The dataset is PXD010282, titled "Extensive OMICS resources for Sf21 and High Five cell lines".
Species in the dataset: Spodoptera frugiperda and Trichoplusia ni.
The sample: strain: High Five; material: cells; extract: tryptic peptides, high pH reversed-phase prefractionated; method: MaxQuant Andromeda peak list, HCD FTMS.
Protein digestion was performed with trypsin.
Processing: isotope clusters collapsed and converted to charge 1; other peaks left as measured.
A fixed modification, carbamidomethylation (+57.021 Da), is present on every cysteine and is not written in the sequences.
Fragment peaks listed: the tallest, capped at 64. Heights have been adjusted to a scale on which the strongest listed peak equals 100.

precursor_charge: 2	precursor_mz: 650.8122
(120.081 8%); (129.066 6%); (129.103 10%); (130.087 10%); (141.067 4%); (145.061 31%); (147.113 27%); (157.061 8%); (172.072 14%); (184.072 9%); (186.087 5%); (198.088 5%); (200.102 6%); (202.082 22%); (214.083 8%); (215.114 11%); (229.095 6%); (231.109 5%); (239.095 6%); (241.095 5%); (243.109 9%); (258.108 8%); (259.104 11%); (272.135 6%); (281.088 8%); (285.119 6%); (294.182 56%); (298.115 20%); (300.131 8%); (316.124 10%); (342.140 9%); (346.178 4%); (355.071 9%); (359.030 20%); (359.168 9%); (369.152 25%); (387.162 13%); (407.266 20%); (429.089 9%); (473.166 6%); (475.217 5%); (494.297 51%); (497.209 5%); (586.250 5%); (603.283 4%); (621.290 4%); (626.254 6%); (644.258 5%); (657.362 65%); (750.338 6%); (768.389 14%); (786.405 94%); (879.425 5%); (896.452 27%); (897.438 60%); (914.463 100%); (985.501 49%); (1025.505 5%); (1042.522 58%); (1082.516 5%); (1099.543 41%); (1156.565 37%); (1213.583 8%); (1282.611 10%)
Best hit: SGGGGAQEYSLFK
Confidence in the match: almost certain
Formula: C57H85N15O20
Theoretical neutral mass: 1299.6095 Da
Protein: Ankyrin repeat domain-containing protein 17 isoform X1 (LOC113496677, A0A7E5VUF2)
Protein positions: 2234-2246
Species: Trichoplusia ni
Neutral mass: 1299.610 Da
Peak labels:
mz,ion
120.081,immonium F
129.066,int GA
129.103,y1-H2O
130.087,y1-NH3
145.061,b2
147.113,y1
172.072,int GGG
184.072,b3-H2O
186.087,int GGA
200.102,int AQ
202.082,b3
229.095,int GGGG
231.109,a4
241.095,b4-H2O
243.109,int GGGA
258.108,int QE
259.104,b4
294.182,y2
298.115,b5-H2O
316.124,b5
359.168,a6
369.152,b6-H2O
387.162,b6
407.266,y3
494.297,y4
497.209,b7-H2O
626.254,b8-H2O
644.258,b8
657.362,y5
768.389,y6-H2O
786.405,y6
896.452,y7-H2O
897.438,y7-NH3
914.463,y7
985.501,y8
1025.505,y9-NH3
1042.522,y9
1082.516,y10-NH3
1099.543,y10
1156.565,y11
1213.583,y12